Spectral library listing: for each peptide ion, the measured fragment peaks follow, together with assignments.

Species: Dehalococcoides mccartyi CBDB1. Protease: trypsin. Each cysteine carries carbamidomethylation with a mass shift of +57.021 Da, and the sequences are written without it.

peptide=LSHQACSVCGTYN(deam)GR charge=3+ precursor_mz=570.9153
133.043 / 15 = Imm-C(cam), 159.112 / 7
210.025 / 11, 232.141 / 20 = y2
254.149 / 6, 260.196 / 5
270.144 / 3, 282.182 / 4
300.191 / 5, 312.228 / 9
319.108 / 4 = int(ACS), 338.163 / 6
341.181 / 3, 347.167 / 12 = y3
353.218 / 8, 373.281 / 5
376.181 / 4, 383.229 / 5
383.668 / 5 = b7-H2O++, 392.674 / 8 = b7++
405.664 / 5 = y7-H2O++, 406.159 / 4 = y7-NH3++
414.670 / 13 = y7++, 419.205 / 5
428.210 / 8, 433.203 / 5 = b8-H2O++
436.256 / 22, 440.250 / 4
454.268 / 21, 466.240 / 4 = b4
472.277 / 8, 486.046 / 3
508.311 / 4, 510.231 / 18 = y4
522.298 / 3, 535.324 / 11
537.277 / 10 = b5, 549.762 / 3
553.246 / 3, 553.337 / 17
562.767 / 4, 565.560 / 3
584.229 / 3, 611.277 / 16 = y5
650.292 / 6 = y6-H2O, 651.283 / 4
665.284 / 4, 667.318 / 4
668.301 / 67 = y6, 675.323 / 6
697.307 / 11 = b6, 705.368 / 3
752.316 / 3, 766.329 / 20 = b7-H2O
770.331 / 3, 784.341 / 25 = b7
810.324 / 13 = y7-H2O, 811.317 / 8
827.349 / 5, 828.332 / 100 = y7
865.398 / 19 = b8-H2O, 883.411 / 20 = b8
927.401 / 5 = y8, 1014.431 / 3 = y9
Probability correct: 0.99

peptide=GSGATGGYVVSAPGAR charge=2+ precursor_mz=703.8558
128.425 / 11, 129.102 / 7
141.822 / 9, 151.123 / 13
153.301 / 7, 161.510 / 7
162.839 / 7, 172.842 / 9
178.054 / 16, 184.072 / 18 = b3-H2O
186.222 / 7, 210.026 / 55
210.286 / 13, 214.788 / 16
226.791 / 11, 232.043 / 13
245.124 / 15, 248.144 / 13
311.075 / 14, 334.665 / 11
352.171 / 13, 356.156 / 17 = b5-H2O
392.779 / 11, 400.230 / 32 = y4
426.773 / 13, 471.268 / 22 = y5
473.775 / 13, 478.232 / 15
504.245 / 13, 533.584 / 12
535.745 / 11, 542.877 / 13
552.332 / 12, 558.299 / 75 = y6
566.776 / 12, 567.914 / 11
615.255 / 19, 619.553 / 14
622.244 / 16, 641.734 / 14
656.165 / 15, 657.367 / 70 = y7
673.359 / 15, 682.862 / 13
685.389 / 19, 686.338 / 22
694.853 / 23 = parent-H2O++, 756.434 / 60 = y8
760.564 / 14, 858.095 / 13
919.497 / 40 = y9, 976.524 / 43 = y10
989.504 / 14, 1033.543 / 100 = y11
1113.784 / 17, 1117.781 / 12
1123.662 / 13, 1134.589 / 47 = y12
1185.752 / 14, 1206.900 / 12
1233.706 / 15, 1299.284 / 13
1352.562 / 13, 1375.762 / 13
Probability correct: 0.99

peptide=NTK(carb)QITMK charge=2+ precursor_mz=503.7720
129.102 / 13 = y1-H2O, 130.086 / 9 = y1-NH3
143.118 / 15, 147.113 / 26 = y1
147.911 / 7, 149.045 / 39
167.055 / 12, 171.076 / 8
175.119 / 20, 185.092 / 6
188.103 / 23 = a2, 216.098 / 15 = b2
221.084 / 6, 239.095 / 8
249.090 / 18, 256.202 / 7
259.075 / 7, 277.085 / 27
278.153 / 14 = y2, 281.051 / 63
299.062 / 100, 303.212 / 7
341.017 / 7, 344.977 / 13
359.028 / 17, 369.187 / 7 = b3-H2O
379.201 / 35 = y3, 387.200 / 10 = b3
390.170 / 19, 396.226 / 6 = y6++
415.037 / 53, 416.298 / 9
421.234 / 6, 438.236 / 13 = y7-NH3++
440.766 / 9, 446.749 / 6 = y7++
455.732 / 6, 463.743 / 10
465.242 / 7, 471.275 / 75
473.264 / 26, 473.754 / 23
477.740 / 9, 478.233 / 8
482.269 / 45, 485.256 / 6
486.254 / 36, 486.746 / 22
487.336 / 20, 492.286 / 17 = y4
494.254 / 27, 494.762 / 25 = parent-H2O++
603.319 / 16 = y5-NH3, 616.379 / 51
620.345 / 45 = y5, 721.295 / 9
722.297 / 13, 729.463 / 59
748.442 / 21, 774.421 / 32 = y6-NH3
791.451 / 23 = y6, 858.506 / 8
885.452 / 14, 902.477 / 15
Probability correct: 0.90

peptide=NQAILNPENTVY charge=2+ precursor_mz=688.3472
136.076 / 6 = Imm-Y, 159.117 / 5
176.471 / 5, 182.081 / 26 = y1
189.776 / 5, 198.087 / 5
210.025 / 6, 226.083 / 5 = b2-NH3
231.139 / 6, 243.109 / 29 = b2
276.896 / 6, 281.113 / 20
281.150 / 9 = y2, 283.144 / 5
307.129 / 6, 314.146 / 27 = b3
330.170 / 32, 341.145 / 5 = int(NPE)
352.369 / 5, 358.677 / 5
359.162 / 6, 389.112 / 5
392.182 / 10, 399.236 / 5 = a4
405.742 / 5, 415.223 / 31
418.200 / 10, 424.183 / 15
427.230 / 28 = b4, 442.193 / 8 = int(PENT)
444.213 / 9 = int(ENTV), 490.531 / 5
500.276 / 28, 507.225 / 5
523.249 / 5, 525.502 / 5
530.279 / 5, 538.228 / 6
539.272 / 9, 540.315 / 15 = b5
541.264 / 6 = int(PENTV), 548.278 / 11
585.330 / 26, 637.338 / 5
651.307 / 7, 652.374 / 8
654.358 / 20 = b6, 668.121 / 5
669.323 / 6, 669.433 / 7
670.382 / 100, 722.336 / 12 = y6
780.323 / 5, 835.434 / 7
880.452 / 6 = b8, 889.442 / 6
946.813 / 5, 988.521 / 8
1047.228 / 5, 1060.675 / 5
1077.533 / 12 = b10-H2O, 1078.521 / 5 = b10-NH3
1095.537 / 8 = b10, 1162.570 / 10
Probability correct: 0.99